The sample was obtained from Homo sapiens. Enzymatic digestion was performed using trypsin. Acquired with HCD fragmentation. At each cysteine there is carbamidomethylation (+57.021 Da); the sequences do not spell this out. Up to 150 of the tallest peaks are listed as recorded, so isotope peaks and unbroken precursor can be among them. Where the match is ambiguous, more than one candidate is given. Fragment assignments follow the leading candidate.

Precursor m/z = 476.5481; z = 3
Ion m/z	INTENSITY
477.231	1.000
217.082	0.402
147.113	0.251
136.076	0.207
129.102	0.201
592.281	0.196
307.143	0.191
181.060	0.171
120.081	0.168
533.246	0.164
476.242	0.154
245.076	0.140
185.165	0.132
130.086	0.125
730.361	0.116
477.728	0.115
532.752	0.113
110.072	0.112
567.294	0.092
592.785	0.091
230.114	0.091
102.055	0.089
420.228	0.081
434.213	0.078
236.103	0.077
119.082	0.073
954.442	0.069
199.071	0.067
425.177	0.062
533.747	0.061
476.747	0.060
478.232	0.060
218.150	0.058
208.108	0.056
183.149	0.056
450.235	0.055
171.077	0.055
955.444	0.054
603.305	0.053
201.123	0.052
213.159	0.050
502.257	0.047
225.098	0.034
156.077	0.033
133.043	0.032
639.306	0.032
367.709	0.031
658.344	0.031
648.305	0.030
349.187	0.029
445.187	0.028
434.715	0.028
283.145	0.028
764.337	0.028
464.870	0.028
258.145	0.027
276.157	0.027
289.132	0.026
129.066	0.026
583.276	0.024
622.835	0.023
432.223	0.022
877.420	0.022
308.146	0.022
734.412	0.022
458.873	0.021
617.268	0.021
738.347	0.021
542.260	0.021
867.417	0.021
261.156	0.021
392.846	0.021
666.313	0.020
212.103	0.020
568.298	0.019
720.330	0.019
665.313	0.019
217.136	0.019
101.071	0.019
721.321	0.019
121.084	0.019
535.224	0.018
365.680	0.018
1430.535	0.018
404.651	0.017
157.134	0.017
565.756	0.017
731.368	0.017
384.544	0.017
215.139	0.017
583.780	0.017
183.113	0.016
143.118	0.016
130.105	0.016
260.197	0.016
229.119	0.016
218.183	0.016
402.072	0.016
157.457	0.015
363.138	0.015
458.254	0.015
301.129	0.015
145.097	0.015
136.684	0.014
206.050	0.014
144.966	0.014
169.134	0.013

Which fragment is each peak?
imm. Q: 101.07
imm. E: 102.06
imm. H: 110.07
imm. F: 120.08
imm. F iso1: 121.08
y1-H2O: 129.10
y1-NH3: 130.09
y1-H2O iso1: 130.11
imm. C(cam): 133.04
imm. Y: 136.08
y1: 147.11
int. TQ-H2O: 212.10
a2: 217.08
int. SH: 225.10
int. TQ: 230.11
b2: 245.08
y2-H2O: 289.13
int. HY: 301.13
y2: 307.14
y2 iso1: 308.15
y5²⁺: 365.68
y3: 420.23
y6²⁺: 434.21
y6²⁺ iso1: 434.72
y8-H2O²⁺: 532.75
y8-NH3²⁺: 533.25
y8-NH3²⁺ iso1: 533.75
y4: 567.29
y4 iso1: 568.30
y9-H2O²⁺: 583.28
y9-H2O²⁺ iso1: 583.78
y9²⁺: 592.28
y9²⁺ iso1: 592.79
y5: 730.36
y5 iso1: 731.37
y6: 867.42
y7: 954.44
y7 iso1: 955.44

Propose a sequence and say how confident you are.
  DETQSHYFLCK (very high, 99%)

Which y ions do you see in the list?
y1, y2, y3, y4, y5, y6, y7 and y9.

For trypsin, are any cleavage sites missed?
No site was missed.